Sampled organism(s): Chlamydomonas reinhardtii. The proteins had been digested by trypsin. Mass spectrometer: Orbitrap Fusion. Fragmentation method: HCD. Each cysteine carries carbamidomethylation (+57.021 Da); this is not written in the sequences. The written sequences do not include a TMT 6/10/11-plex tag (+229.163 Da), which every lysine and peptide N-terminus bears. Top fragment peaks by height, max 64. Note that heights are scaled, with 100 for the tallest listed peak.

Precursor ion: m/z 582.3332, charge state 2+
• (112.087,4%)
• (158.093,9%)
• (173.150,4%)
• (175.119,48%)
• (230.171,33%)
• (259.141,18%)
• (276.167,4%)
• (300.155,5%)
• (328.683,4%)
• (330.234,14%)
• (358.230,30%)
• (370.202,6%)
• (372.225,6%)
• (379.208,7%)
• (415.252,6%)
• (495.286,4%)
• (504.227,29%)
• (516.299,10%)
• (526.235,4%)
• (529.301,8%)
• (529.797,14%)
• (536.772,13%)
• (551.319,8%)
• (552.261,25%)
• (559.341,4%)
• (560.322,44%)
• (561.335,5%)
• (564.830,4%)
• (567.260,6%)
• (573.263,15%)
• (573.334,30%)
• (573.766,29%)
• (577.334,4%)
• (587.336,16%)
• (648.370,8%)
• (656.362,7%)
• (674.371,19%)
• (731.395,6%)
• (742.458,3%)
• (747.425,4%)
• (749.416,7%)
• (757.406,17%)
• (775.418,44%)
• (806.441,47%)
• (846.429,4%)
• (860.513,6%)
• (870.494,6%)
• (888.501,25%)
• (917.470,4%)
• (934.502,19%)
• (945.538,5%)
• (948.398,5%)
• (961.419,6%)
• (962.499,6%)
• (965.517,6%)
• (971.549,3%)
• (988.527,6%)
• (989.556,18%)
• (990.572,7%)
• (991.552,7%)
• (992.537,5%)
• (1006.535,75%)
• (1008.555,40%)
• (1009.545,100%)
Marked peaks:
175.119	y1+
276.167	y2+
577.334	y5+
648.370	y6+
749.416	y7+
806.441	y8+
358.230	b1+
415.252	b2+
516.299	b3+
587.336	b4+
674.371	b5+
775.418	b6+
888.501	b7+
989.556	b8+
158.093	y1-NH3+
259.141	y2-NH3+
372.225	y3-NH3+
656.362	b5-H2O+
757.406	b6-H2O+
870.494	b7-H2O+
971.549	b8-H2O+
330.234	a1+
559.341	a4+
747.425	a6+
573.334	prec-H2O++
112.087	immonium R-NH3
230.171	tag ion
Best match: QGTASTLTR (confident)
PTMs: only the fixed ones
Theoretical neutral mass: 1162.6509 Da
Protein: Large ribosomal subunit protein uL4c (CHLRE_11g479500v5, Q84U22)
Protein positions: 72-80
Protein's organism: Chlamydomonas reinhardtii